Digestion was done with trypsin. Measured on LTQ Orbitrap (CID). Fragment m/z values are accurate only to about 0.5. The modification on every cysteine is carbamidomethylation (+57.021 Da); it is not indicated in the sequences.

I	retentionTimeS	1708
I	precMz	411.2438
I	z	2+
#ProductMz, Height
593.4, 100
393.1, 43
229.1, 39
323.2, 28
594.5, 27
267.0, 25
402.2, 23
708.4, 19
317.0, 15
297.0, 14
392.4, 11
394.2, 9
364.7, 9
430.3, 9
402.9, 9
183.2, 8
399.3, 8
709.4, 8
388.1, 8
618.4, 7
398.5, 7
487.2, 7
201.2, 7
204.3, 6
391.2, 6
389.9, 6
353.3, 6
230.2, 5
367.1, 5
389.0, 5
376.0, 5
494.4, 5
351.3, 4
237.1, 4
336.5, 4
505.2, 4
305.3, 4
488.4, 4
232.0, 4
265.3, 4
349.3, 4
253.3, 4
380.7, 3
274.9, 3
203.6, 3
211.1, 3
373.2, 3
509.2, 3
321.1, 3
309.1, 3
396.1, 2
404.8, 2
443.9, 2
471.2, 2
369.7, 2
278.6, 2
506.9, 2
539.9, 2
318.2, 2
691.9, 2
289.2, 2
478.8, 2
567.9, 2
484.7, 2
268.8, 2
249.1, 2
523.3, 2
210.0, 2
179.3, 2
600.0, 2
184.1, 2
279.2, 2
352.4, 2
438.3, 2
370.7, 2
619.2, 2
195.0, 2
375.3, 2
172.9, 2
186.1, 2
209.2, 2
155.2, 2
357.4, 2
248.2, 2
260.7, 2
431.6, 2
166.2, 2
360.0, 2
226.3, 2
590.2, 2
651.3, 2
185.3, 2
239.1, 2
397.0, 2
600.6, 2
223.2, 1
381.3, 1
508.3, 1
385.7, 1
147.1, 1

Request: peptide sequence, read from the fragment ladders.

The precursor is at m/z 411.2438, its charge is 2+, and its neutral mass is 820.473 Da.

The y ions, taken from the C-terminus, build up from water plus a proton (19.018):
y2 204.3: +185.3 = a gap consistent with A + N, or G + K/Q
y4 430.3: +226.0 = a gap consistent with E + P, or L/I + L/I
y5 593.4: +163.1 = Y
y6 708.4: +115.0 = D
MH+ exceeds the last y ion by 113.1, corresponding to L/I

Beginning at a proton (1.007), read the b ions from the N-terminus:
b2 229.1: +228.1 = a gap consistent with D + L/I, or E + V, or M + P, or N + N
b3 392.4: +163.3 = Y
b4 505.2: +112.8 = L/I
b5 618.4: +113.2 = L/I
Subtract the last b ion from the whole peptide (MH+, less water): 185.1 = a gap consistent with A + N, or G + K/Q

What the steps support is LDYLL[gap 185.3]; they leave the rest open. L stands for leucine or isoleucine, which have the same mass.

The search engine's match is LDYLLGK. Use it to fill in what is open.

GK accounts for the 185.3 gap (calc. 185.116).
Peptide mass: 820.469 Da (calculated).

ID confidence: 0.99
Peak identities: a2 (201.2), y2 (204.3), b2-H2O (211.1), b2 (229.1), b3 (392.4), precursor-H2O++ (402.2), y4 (430.3), b4 (505.2), y5 (593.4), y5 isotope (594.5), b5 (618.4), b5 isotope (619.2), y6 (708.4), y6 isotope (709.4)